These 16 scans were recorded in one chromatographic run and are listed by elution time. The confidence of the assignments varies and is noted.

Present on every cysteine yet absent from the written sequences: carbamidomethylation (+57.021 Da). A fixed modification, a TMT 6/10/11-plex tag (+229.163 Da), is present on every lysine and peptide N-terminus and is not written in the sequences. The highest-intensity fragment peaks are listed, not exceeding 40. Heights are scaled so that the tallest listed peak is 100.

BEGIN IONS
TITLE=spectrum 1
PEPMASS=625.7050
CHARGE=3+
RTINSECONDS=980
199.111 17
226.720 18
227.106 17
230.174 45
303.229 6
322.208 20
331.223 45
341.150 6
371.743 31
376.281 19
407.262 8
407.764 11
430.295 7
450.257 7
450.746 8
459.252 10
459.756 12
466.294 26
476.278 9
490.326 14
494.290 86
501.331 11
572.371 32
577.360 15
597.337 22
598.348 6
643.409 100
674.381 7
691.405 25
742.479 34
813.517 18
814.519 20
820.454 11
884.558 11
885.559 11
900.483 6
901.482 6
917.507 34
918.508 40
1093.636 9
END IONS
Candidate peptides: {"TVAAAVAAAPENSNK selected as M+3": "99%"}
Elemental formula: C75[13C]8H140N20[15N]2O26
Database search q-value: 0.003
Residues the ladder does not order: none
Fragment matches:
- 199.11: internal-PE-CO
- 227.11: internal-PE
- 230.17: intact tag
- 303.23: a1
- 331.22: b1
- 341.15: internal-PEN
- 376.28: y1
- 430.30: b2
- 450.75: y6-NH3++
- 459.25: y6++
- 459.76: y6++ isotope
- 490.33: y2
- 501.33: b3
- 572.37: b4
- 577.36: y3
- 643.41: b5
- 674.38: y4-NH3
- 691.41: y4
- 742.48: b6
- 813.52: b7
- 814.52: b7 isotope
- 820.45: y5
- 884.56: b8
- 885.56: b8 isotope
- 900.48: y6-NH3
- 901.48: y6-NH3 isotope
- 917.51: y6
- 918.51: y6 isotope

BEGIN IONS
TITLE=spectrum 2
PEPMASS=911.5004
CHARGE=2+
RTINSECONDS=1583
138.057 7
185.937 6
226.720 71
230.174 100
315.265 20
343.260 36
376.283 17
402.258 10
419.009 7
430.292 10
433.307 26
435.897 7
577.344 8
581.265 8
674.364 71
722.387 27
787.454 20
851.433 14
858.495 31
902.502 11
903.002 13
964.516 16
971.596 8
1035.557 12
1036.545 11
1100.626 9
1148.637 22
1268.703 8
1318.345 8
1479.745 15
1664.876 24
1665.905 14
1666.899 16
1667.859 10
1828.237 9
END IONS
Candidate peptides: {"ISEDIALECEGK": "99%"}
Elemental formula: C72[13C]8H134N16[15N]2O27S
Precursor error: +14.6 ppm
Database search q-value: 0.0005
Peptide ends: one end was not made by the enzyme
Residues the ladder does not order: E3-D4, C9-E10
Fragment matches:
- 230.17: intact tag
- 315.27: a1
- 343.26: b1
- 376.28: y1
- 430.29: b2
- 433.31: y2
- 674.36: b4
- 722.39: y4
- 787.45: b5
- 851.43: y5
- 858.50: b6
- 902.50: prec-H2O++
- 903.00: prec-NH3++
- 964.52: y6
- 971.60: b7
- 1035.56: y7
- 1036.55: y7 isotope
- 1100.63: b8
- 1148.64: y8
- 1479.75: y11

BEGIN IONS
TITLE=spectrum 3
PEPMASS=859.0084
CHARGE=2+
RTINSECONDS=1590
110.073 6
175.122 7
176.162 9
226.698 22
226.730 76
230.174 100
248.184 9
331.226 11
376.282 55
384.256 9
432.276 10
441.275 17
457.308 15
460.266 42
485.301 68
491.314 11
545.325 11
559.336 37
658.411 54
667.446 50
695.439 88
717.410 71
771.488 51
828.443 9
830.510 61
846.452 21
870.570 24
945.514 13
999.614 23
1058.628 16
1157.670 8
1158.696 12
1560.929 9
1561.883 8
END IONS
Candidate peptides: {"TEVVLVEPEDK selected as M+1": "99%"}
Elemental formula: C71[13C]8H132N14[15N]2O25
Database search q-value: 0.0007
Residues the ladder does not order: P8-E9
Fragment matches:
- 230.17: intact tag
- 331.23: b1
- 376.28: y1
- 432.28: a2
- 441.28: internal-EVVL
- 460.27: b2
- 491.31: y2
- 559.34: b3
- 658.41: b4
- 717.41: y4
- 771.49: b5
- 828.44: y5-H2O
- 846.45: y5
- 870.57: b6
- 945.51: y6
- 999.61: b7
- 1058.63: y7
- 1157.67: y8

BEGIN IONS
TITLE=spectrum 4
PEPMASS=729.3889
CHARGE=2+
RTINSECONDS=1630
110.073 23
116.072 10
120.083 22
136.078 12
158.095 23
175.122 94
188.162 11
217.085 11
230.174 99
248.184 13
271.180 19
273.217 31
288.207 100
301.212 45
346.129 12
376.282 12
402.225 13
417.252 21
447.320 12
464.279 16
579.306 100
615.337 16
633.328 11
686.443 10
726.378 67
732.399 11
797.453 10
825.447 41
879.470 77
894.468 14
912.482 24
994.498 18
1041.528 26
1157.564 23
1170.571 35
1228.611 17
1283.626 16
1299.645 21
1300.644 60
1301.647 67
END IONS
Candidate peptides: {"AYDFVSQ(+0.98)EIR": "99%"}
Elemental formula: C63[13C]4H101N14[15N]O21
Precursor error: +15.9 ppm
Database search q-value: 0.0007
Residues the ladder does not order: none
Fragment matches:
- 120.08: imm. F
- 136.08: imm. Y
- 158.10: y1-NH3
- 175.12: y1
- 217.09: internal-SQ(+0.98)
- 230.17: intact tag
- 271.18: y2-NH3
- 273.22: a1
- 288.21: y2
- 301.21: b1
- 346.13: internal-SQ(+0.98)E
- 417.25: y3
- 464.28: b2
- 579.31: b3
- 633.33: y5
- 726.38: b4
- 732.40: y6
- 797.45: a5
- 825.45: b5
- 879.47: y7
- 894.47: b6-H2O
- 912.48: b6
- 994.50: y8
- 1041.53: b7
- 1157.56: y9
- 1170.57: b8

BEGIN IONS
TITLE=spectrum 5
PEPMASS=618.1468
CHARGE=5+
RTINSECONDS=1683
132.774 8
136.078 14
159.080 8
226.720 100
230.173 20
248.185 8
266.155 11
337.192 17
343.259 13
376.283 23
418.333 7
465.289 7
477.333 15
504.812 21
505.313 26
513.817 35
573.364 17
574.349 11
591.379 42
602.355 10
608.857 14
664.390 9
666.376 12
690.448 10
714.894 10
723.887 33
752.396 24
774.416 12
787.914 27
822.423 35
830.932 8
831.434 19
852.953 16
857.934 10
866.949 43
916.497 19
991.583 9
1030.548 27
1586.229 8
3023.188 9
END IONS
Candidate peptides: {"LEEEEKDDGASAVLDPPAAVNTK selected as M+1": "99%"}
Elemental formula: C125[13C]12H224N29[15N]3O47
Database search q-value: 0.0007
Residues the ladder does not order: E2-K6, L14-D15, P17-A19
Fragment matches:
- 159.08: internal-AS
- 230.17: intact tag
- 266.16: internal-PPA
- 337.19: internal-PPAA
- 343.26: b1
- 376.28: y1
- 465.29: y7++
- 477.33: y2
- 504.81: y8-H2O++
- 505.31: y8-NH3++
- 513.82: y8++
- 573.36: a3
- 574.35: y3-NH3
- 591.38: y3
- 602.36: internal-EKD
- 608.86: b6++
- 666.38: b7++
- 690.45: y4
- 723.89: b8++
- 752.40: b9++
- 787.91: b10++
- 822.42: b11-H2O++
- 831.43: b11++
- 857.93: b12-H2O++
- 866.95: b12++
- 916.50: b13++
- 1030.55: b15++

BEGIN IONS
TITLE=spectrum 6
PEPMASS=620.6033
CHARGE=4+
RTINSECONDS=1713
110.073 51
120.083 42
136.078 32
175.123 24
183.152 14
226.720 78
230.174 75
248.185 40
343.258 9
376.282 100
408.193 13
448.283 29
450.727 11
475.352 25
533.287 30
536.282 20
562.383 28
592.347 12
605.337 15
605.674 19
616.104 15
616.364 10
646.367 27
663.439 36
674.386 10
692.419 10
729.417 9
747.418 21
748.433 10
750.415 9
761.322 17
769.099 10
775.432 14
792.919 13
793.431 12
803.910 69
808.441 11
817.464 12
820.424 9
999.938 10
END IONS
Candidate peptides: {"DSTITVGTQHSLDPLTSVK with a sodium ion in place of a proton (+21.982 Da); the site is not settled": "90%"}
Fragment matches:
- 110.07: imm. H
- 230.17: intact tag
- 376.28: y1
- 475.35: y2
- 533.29: b3
- 562.38: y3
- 616.10: prec-H2O++++
- 616.36: prec-H2O++++ isotope
- 646.37: b4
- 663.44: y4
- 674.39: y10++
- 729.42: b5-H2O
- 747.42: b5
- 748.43: b5 isotope
- 803.91: b13++
- 808.44: y13-H2O++
- 817.46: y13++

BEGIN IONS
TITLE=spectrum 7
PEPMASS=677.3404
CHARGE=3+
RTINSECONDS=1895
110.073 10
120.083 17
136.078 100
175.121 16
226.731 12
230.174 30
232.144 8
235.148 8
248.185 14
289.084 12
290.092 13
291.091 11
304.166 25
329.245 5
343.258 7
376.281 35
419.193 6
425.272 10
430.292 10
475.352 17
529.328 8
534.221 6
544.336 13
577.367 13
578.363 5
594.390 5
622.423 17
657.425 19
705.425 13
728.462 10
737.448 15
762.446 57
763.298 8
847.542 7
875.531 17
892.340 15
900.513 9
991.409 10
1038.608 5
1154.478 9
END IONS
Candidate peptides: {"ISFQGIYVENDDDER selected as M+1": "99%"}
Elemental formula: C85[13C]4H134N21[15N]O32
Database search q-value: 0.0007
Residues the ladder does not order: N10-D11
Fragment matches:
- 120.08: imm. F
- 136.08: imm. Y
- 175.12: y1
- 230.17: intact tag
- 304.17: y2
- 343.26: b1
- 419.19: y3
- 430.29: b2
- 534.22: y4
- 577.37: b3
- 578.36: b3 isotope
- 705.43: b4
- 762.45: b5
- 763.30: y6
- 847.54: a6
- 875.53: b6
- 892.34: y7
- 991.41: y8
- 1038.61: b7
- 1154.48: y9

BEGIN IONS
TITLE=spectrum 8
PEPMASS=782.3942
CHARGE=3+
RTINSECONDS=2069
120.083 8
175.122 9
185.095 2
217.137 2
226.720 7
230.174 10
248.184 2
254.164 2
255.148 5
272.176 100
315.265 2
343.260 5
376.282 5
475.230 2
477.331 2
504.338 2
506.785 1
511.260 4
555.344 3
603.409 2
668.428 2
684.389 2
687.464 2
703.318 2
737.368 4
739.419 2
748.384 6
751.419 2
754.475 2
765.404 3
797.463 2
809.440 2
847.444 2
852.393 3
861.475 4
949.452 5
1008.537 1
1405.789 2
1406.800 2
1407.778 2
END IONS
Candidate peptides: {"IEM(+15.99)ELFADTTPN(+0.98)TAENFR": "90%"}
Elemental formula: C99[13C]4H158N23[15N]O36S
Precursor error: +21.8 ppm
Residues the ladder does not order: E2-E4, A7-T10, T13-F17
Fragment matches:
- 120.08: imm. F
- 175.12: y1
- 230.17: intact tag
- 315.27: a1
- 343.26: b1
- 475.23: y8++
- 555.34: b3-CH4SO
- 684.39: b4-CH4SO
- 737.37: y6
- 748.38: b4
- 797.46: b5-CH4SO
- 852.39: y7
- 861.48: b5
- 949.45: y8
- 1008.54: b6

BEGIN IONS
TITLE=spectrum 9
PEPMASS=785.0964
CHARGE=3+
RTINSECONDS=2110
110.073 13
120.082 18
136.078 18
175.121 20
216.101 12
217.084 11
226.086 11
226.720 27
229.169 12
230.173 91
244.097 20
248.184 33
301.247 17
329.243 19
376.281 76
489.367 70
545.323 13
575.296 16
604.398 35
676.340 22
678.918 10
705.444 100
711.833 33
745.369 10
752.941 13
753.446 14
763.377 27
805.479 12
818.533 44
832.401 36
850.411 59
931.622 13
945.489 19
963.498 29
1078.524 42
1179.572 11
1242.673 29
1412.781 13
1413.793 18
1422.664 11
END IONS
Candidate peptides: {"SEETSSIDTNELITDLK": "99%"}
Elemental formula: C94[13C]8H171N21[15N]2O39
Precursor error: +15.3 ppm
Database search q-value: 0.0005
Peptide ends: one end was not made by the enzyme
Residues the ladder does not order: S1-E3, N10-E11
Fragment matches:
- 216.10: internal-TN
- 217.08: internal-DT
- 226.09: internal-NE-H2O
- 230.17: intact tag
- 244.10: internal-NE
- 376.28: y1
- 489.37: y2
- 575.30: b3
- 604.40: y3
- 676.34: b4
- 705.44: y4
- 745.37: b5-H2O
- 763.38: b5
- 818.53: y5
- 832.40: b6-H2O
- 850.41: b6
- 931.62: y6
- 945.49: b7-H2O
- 963.50: b7
- 1078.52: b8
- 1179.57: b9
- 1422.66: b11

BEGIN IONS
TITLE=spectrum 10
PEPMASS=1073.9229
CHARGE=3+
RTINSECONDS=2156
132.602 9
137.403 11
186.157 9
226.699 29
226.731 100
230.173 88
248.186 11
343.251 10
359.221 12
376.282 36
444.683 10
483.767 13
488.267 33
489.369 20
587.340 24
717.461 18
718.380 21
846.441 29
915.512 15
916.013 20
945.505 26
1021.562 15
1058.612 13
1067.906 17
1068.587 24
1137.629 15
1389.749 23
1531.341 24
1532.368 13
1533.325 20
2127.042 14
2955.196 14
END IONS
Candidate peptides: {"EEVMQVLGENNKPDMESLNNLK selected as M+1": "99%"}
Elemental formula: C129[13C]12H235N32[15N]3O45S2
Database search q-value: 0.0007
Residues the ladder does not order: G8-K12, P13-D14, M15-L18
Fragment matches:
- 230.17: intact tag
- 359.22: b1
- 376.28: y1
- 488.27: b2
- 489.37: y2
- 587.34: b3
- 717.46: y4
- 718.38: b4
- 846.44: b5
- 915.51: b12++
- 916.01: b12++ isotope
- 945.51: b6
- 1021.56: b14++
- 1058.61: b7
- 1067.91: prec-NH3+++
- 1137.63: y16++
- 1389.75: y10

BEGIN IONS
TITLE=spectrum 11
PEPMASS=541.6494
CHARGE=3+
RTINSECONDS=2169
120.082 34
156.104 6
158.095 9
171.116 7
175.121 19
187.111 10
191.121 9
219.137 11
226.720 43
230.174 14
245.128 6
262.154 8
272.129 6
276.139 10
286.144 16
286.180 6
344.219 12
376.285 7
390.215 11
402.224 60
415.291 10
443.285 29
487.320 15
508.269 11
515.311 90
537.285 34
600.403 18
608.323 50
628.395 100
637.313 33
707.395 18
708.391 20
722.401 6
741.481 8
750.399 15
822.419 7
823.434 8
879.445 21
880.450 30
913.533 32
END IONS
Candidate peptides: {"GDLLLGDVAFQSR selected as M+3": "99%"}
Elemental formula: C69[13C]4H119N18[15N]O22
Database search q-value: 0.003
Residues the ladder does not order: G1-D2
Fragment matches:
- 120.08: imm. F
- 158.10: y1-NH3
- 171.12: internal-LG
- 175.12: y1
- 230.17: intact tag
- 245.13: y2-NH3
- 262.15: y2
- 272.13: internal-GDV
- 276.14: internal-FQ
- 286.14: internal-LGD
- 390.22: y3
- 402.22: b2
- 515.31: b3
- 537.29: y4
- 600.40: a4
- 608.32: y5
- 628.40: b4
- 707.40: y6
- 708.39: y6 isotope
- 741.48: b5
- 822.42: y7
- 823.43: y7 isotope
- 879.45: y8
- 880.45: y8 isotope
- 913.53: b7

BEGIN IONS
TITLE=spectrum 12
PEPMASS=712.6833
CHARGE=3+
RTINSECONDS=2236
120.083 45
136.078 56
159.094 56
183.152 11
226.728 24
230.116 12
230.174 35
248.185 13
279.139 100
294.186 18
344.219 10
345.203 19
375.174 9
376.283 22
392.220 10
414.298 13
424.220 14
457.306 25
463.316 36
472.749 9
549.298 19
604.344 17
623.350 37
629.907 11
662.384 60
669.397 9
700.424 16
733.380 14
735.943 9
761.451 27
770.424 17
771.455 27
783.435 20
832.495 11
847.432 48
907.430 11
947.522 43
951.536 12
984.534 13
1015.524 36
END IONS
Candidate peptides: {"NIM(+15.99)ENPAWYTQYTPY": "99%"}
Elemental formula: C96[13C]4H139N20[15N]O29S
Precursor error: +19.1 ppm
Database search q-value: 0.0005
Peptide ends: one end was not made by the enzyme
Residues the ladder does not order: P6-A7, W8-T13, P14-Y15
Fragment matches:
- 136.08: imm. Y
- 159.09: imm. W
- 230.17: intact tag
- 279.14: y2
- 344.22: b1
- 457.31: b2
- 604.34: b3
- 669.40: b4-CH4SO
- 733.38: b4
- 783.44: b5-CH4SO
- 847.43: b5
- 951.54: b7-CH4SO
- 1015.52: b7

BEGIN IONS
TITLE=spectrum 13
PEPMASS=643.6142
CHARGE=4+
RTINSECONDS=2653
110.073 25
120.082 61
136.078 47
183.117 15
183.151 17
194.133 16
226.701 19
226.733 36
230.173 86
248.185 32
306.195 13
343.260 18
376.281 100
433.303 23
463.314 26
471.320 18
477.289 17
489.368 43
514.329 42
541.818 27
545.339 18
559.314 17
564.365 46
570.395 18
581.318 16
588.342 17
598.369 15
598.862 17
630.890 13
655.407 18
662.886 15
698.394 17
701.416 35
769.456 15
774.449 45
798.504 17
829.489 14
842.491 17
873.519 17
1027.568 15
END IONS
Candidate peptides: {"AVATEAGANFINISMSSITSK selected as M+1": "85%"}
Elemental formula: C106[13C]8H190N26[15N]2O36S
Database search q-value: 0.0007
Residues the ladder does not order: A1-A3, T4-E5, A6-I18
Fragment matches:
- 120.08: imm. F
- 230.17: intact tag
- 376.28: y1
- 463.31: y2
- 471.32: b3
- 564.37: y3
- 701.42: b5

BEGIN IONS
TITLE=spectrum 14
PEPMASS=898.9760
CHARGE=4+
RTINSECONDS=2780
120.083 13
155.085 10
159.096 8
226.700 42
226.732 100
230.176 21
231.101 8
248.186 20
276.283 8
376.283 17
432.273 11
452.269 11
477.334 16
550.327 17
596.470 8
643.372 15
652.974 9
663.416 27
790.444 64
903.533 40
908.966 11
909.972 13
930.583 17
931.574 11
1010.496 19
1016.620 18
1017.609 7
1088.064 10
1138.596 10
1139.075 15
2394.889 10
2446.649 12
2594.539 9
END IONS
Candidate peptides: {"TTPGGFLITEATGVSDTAQGYQDTPGIWTK + a sodium ion in place of a proton (+21.982 Da) (site open)": "40%"}
Fragment matches:
- 120.08: imm. F
- 155.09: internal-PG
- 159.10: imm. W
- 230.18: intact tag
- 231.10: internal-TE
- 376.28: y1
- 432.27: b2
- 477.33: y2
- 643.37: b5
- 663.42: y3
- 790.44: b6
- 903.53: b7
- 908.97: y14++
- 930.58: y6
- 931.57: y6 isotope
- 1016.62: b8
- 1017.61: b8 isotope
- 1088.06: y18++
- 1138.60: y19++

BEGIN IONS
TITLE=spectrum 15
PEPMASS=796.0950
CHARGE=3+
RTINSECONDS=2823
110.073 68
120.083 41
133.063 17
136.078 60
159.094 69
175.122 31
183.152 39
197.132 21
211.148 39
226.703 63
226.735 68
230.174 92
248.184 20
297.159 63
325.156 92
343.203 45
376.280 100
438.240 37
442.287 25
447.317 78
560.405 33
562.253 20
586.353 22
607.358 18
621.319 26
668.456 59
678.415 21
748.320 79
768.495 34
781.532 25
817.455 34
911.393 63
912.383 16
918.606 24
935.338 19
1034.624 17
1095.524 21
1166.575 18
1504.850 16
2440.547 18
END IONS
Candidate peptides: {"CGDADYLAAWDHILIPVAR selected as M+1": "99%"}
Elemental formula: C105[13C]4H166N27[15N]O30S
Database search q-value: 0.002
Residues the ladder does not order: C1-D3, A4-D5, L7-A8, W10-D11, P16-A18
Fragment matches:
- 110.07: imm. H
- 136.08: imm. Y
- 159.09: imm. W
- 175.12: y1
- 230.17: intact tag
- 442.29: y4
- 562.25: b3
- 668.46: y6
- 748.32: b5
- 781.53: y7
- 911.39: b6
- 912.38: b6 isotope
- 918.61: y8
- 1095.52: b8
- 1166.58: b9

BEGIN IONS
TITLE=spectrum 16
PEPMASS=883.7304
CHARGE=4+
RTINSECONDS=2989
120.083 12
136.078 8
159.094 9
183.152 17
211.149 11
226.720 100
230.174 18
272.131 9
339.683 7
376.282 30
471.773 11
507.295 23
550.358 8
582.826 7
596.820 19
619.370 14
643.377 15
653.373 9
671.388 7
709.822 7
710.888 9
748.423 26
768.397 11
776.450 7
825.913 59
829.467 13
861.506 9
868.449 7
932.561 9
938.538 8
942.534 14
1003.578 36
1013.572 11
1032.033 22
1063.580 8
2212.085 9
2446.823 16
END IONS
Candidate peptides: {"QEVHTN(+0.98)GPVLDDDILADPLVIDAIENEK": "85%"}
Elemental formula: C149[13C]8H253N35[15N]2O54
Precursor error: +14.9 ppm
Residues the ladder does not order: Q1-V9, I14-D17, P18-D22, N26-E27
Fragment matches:
- 230.17: intact tag
- 376.28: y1
- 596.82: b9++
- 619.37: y3
- 653.37: b10++
- 710.89: b11++
- 748.42: y4
- 768.40: b12++
- 825.91: b13++
- 861.51: y5
- 932.56: y6
- 1032.03: b17++

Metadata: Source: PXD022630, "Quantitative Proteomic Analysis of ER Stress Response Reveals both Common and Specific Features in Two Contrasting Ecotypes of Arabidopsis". Sample organism: Arabidopsis thaliana. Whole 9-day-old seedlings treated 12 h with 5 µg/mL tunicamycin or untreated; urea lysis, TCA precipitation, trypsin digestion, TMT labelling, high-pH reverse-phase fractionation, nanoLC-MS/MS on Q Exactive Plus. Sample conditions: material: whole seedlings. Proteins were digested with trypsin. Fragmentation mode: HCD.